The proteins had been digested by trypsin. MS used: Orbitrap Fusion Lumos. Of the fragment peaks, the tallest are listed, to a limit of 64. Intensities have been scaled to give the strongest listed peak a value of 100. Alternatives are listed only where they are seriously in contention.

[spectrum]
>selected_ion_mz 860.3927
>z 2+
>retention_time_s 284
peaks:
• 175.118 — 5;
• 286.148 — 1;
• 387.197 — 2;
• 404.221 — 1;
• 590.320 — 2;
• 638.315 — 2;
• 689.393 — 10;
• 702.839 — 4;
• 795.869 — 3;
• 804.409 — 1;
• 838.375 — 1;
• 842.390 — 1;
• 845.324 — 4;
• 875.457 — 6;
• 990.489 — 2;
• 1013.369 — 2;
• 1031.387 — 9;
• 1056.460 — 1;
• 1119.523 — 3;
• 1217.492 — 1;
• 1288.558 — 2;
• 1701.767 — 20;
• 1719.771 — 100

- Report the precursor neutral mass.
  Using (m/z − 1.00728) × 2, the mass is 1718.771 Da.

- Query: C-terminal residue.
  Residue: arginine (R).

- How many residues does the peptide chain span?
  A total of 15 residues.

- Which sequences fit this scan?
  EGEEREDADVSVTQR
Certainty: high

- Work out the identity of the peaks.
  175.12 = y1, 286.15 = y2-NH3, 387.20 = y3-NH3, 404.22 = y3, 590.32 = y5, 638.32 = y11++, 689.39 = y6, 702.84 = y12++, 795.87 = y14++, 804.41 = y7, 845.32 = b7, 875.46 = y8, 990.49 = y9, 1013.37 = b9-H2O, 1031.39 = b9, 1119.52 = y10, 1217.49 = b11, 1719.77 = prec

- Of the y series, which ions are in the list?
  y1, y3, y5, y6, y7, y8, y9, y10, y11, y12 and y14.

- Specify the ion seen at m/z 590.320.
  Ion y5 is the peak at m/z 590.320: the last 5 residues (SVTQR), charge 1+.

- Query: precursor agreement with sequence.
  The m/z should be 860.3926 in theory, so the error is +0.1 ppm.